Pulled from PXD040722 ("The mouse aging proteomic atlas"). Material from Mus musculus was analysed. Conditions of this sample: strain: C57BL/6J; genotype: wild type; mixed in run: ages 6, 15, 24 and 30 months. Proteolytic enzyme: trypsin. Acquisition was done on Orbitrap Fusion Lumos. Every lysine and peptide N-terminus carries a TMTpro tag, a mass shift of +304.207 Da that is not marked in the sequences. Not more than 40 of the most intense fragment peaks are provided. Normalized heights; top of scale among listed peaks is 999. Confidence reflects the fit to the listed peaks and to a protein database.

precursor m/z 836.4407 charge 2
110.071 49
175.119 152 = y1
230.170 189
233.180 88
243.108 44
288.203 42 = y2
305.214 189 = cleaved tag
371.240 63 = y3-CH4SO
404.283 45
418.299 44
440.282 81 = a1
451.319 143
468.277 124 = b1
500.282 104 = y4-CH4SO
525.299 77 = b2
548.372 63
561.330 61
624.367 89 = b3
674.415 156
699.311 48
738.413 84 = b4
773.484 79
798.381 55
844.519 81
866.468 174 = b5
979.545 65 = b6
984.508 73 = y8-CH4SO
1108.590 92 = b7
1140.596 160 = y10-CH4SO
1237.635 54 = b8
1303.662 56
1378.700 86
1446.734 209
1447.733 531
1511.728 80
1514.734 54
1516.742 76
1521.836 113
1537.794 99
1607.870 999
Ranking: {"YGVNQLEEM[Oxidation]LR": "almost certain, 99%"}
PTMs: oxidation on M9 | Chemical formula: C66[13C]7H119N17[15N]2O23S | Error: +2.7 ppm | Bonds covered: 10 of 10 | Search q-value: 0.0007 | Source protein: Delta-aminolevulinic acid dehydratase (Alad, P10518) | Residues: 56-66 | Residues whose order the peaks leave open: none